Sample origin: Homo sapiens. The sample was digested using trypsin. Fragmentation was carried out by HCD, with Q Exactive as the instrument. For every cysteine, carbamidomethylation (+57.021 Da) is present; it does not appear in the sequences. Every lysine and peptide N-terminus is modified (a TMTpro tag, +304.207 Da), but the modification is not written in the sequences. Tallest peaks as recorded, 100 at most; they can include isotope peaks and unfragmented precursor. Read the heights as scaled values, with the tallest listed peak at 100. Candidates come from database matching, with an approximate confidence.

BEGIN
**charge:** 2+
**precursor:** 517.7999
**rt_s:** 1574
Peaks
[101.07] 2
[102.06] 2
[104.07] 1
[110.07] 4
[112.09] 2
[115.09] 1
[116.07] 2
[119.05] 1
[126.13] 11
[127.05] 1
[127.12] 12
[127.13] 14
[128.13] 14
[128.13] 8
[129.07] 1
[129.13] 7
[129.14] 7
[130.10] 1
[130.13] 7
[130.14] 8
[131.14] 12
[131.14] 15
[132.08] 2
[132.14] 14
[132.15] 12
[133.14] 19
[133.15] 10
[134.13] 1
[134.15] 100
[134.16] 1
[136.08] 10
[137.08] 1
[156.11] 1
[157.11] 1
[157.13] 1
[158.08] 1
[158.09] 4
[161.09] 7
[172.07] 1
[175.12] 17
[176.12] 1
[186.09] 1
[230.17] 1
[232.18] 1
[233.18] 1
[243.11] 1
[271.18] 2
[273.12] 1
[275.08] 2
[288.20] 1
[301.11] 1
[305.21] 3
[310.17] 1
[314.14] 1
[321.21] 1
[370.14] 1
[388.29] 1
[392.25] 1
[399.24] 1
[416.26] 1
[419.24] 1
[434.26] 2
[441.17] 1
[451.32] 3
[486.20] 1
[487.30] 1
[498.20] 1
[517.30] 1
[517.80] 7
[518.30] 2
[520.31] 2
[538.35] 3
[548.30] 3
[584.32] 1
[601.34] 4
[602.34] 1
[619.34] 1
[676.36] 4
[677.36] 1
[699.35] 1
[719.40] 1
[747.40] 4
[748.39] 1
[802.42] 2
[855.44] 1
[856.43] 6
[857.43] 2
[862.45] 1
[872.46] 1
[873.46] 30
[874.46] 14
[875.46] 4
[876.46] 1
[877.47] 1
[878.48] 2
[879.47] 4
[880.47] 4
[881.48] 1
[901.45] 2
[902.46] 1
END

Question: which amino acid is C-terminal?
That is arginine (R).

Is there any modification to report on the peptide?
No, none to report.

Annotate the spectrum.
175.12 [y1]; 288.20 [y2]; 416.26 [y4]; 487.30 [y5]; 601.34 [y6]; 434.26 [b1]; 548.30 [b2]; 619.34 [b3]; 676.36 [b4]; 747.40 [b5]; 157.11 [y1-H2O]; 158.09 [y1-NH3]; 271.18 [y2-NH3]; 399.24 [y4-NH3]; 584.32 [y6-NH3]; 520.31 [a2]; 719.40 [a5]; 517.80 [precursor^2+]; 243.11 [internal-NAG]; 314.14 [internal-NAGA]; 102.06 [immonium E]; 112.09 [immonium R-NH3]; 305.21 [tag ion]; 126.13 [reporter]; 127.12 [reporter]; 127.13 [reporter]; 128.13 [reporter]; 128.13 [reporter]; 129.13 [reporter]; 129.14 [reporter]; 130.13 [reporter]; 130.14 [reporter]; 131.14 [reporter]; 131.14 [reporter]; 132.14 [reporter]; 132.15 [reporter]; 133.14 [reporter]; 133.15 [reporter]; 134.15 [reporter]; 134.16 [reporter]; 176.12 [y1 M+1]; 518.30 [precursor^2+ M+1]; 602.34 [y6 M+1]; 677.36 [b4 M+1]; 748.39 [b5 M+1]

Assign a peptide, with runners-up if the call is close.
ENAGALR
How sure: 0.99

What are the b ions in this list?
b1, b2, b3, b4 and b5.

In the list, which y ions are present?
y1, y2, y4, y5 and y6.

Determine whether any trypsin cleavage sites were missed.
It has none.

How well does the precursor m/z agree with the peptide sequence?
From the calculated m/z, 517.7993, an error of +1.1 ppm follows.